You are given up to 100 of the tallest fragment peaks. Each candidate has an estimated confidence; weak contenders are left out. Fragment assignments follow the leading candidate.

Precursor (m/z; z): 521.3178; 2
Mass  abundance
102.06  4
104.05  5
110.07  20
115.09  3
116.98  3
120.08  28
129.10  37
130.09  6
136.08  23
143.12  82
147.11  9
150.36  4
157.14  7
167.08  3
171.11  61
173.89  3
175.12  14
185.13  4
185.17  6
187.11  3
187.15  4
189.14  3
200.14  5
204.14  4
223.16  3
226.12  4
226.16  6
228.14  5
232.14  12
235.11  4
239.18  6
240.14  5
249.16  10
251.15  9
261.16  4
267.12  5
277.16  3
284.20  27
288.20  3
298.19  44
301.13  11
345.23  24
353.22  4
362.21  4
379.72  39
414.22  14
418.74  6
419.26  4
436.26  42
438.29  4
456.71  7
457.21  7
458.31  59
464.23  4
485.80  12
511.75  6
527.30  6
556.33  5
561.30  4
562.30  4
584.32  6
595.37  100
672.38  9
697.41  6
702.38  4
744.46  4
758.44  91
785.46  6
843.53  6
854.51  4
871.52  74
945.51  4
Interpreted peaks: y(1) = 175.12, y(2) = 232.14, y(3) = 345.23, y(4) = 458.31, y(5) = 595.37, y(5)++ = 298.19, y(6) = 758.44, y(6)++ = 379.72, y(7) = 871.52, y(7)++ = 436.26, y(8)++ = 485.80, b(2) = 171.11, b(3) = 284.20, b(5) = 584.32, b(6) = 697.41, a(2) = 143.12, a(5) = 556.33, int(HL-CO) = 223.16, int(LY-CO) = 249.16, int(HL) = 251.15, int(LY) = 277.16, int(YH) = 301.13, int(LYH) = 414.22, int(LYHL) = 527.30, imm. H = 110.07, imm. Y = 136.08
Putative peptide: AVLYHLLGR
Reliability: very strong, 99%
Modified residues: none
Chemical formula: C49H80N14O11
Calculated monoisotopic mass: 1040.6131 Da
Error: +7.6 ppm
Matched intensity: 74%
Source protein: Histidine phosphatase family protein (C3Y92_04535, A0A4P6HHQ6)
Protein positions: 155-163
Residues the ladder does not order: none

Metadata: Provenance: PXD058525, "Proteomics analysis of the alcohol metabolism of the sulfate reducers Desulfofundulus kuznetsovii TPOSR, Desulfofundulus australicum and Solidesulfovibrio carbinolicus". Recorded for this sample: material: cells; genotype: wild type; treatment: electron donor: methanol; dose: 20 mM; medium: sulfate basal medium with cobalt and vitamin B12; time: mid-exponential phase. Digest: trypsin. Acquired on Orbitrap Exploris 480 with HCD.